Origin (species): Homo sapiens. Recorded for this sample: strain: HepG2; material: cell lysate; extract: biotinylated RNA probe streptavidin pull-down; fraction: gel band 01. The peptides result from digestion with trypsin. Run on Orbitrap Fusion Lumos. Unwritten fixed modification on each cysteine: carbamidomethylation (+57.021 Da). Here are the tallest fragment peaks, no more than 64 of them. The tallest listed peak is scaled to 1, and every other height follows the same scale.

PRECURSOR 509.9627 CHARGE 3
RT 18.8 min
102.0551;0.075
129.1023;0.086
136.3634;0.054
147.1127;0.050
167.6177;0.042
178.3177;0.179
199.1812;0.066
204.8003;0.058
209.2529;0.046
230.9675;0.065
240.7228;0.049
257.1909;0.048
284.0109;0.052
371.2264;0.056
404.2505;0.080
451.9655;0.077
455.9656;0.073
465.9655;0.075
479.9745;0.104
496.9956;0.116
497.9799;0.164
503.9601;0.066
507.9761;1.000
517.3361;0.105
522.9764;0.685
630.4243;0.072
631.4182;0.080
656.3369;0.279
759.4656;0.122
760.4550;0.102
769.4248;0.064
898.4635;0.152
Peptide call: QRLEEIEIIKEK, confident
Modifications: none
Monoisotopic mass: 1526.8668 Da
Precursor mass error: -0.4 ppm
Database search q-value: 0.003
Species: Homo sapiens
Observed mass: 1526.866 Da
Marked peaks:
immonium E 102.0551
y1-H2O+ 129.1023
y1+ 147.1127
y6-H2O++ 371.2264
y3+ 404.2505
precursor-H2O+++ 503.9601
y4+ 517.3361
y5+ 630.4243
b5+ 656.3369
y6+ 759.4656
b6+ 769.4248
b7+ 898.4635